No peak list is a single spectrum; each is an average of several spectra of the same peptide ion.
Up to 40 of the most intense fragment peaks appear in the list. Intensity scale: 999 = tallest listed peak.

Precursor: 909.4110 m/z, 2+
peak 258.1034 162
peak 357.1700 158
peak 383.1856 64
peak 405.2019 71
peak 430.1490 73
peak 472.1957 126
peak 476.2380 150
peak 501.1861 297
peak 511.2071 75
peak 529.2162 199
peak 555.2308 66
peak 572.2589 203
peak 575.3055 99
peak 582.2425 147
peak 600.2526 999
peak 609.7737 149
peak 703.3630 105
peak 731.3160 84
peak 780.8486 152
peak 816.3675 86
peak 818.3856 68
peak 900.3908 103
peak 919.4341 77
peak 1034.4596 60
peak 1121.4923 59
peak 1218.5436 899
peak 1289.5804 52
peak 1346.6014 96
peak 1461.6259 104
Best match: DAAVDGAPSDTDGAVAETR (prob. 99%)
Modified residues: none | Formula: C72H116N22O33 | Theoretical neutral mass: 1816.8075 Da | Cleavages seen: 14 of 18
Marked peaks:
- 258.1034: b3
- 357.1700: b4
- 405.2019: y3
- 472.1957: b5
- 476.2380: y4
- 511.2071: b6-H2O
- 529.2162: b6
- 572.2589: a7
- 575.3055: y5
- 582.2425: b7-H2O
- 600.2526: b7
- 609.7737: y12²⁺
- 703.3630: y7
- 731.3160: y15²⁺
- 780.8486: y16²⁺
- 816.3675: y17²⁺
- 818.3856: y8
- 900.3908: p-H2O²⁺
- 919.4341: y9
- 1034.4596: y10
- 1121.4923: y11
- 1218.5436: y12
- 1289.5804: y13
- 1346.6014: y14
- 1461.6259: y15

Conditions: The origin of the sample is Zea mays. MS2 fragmentation method: CID.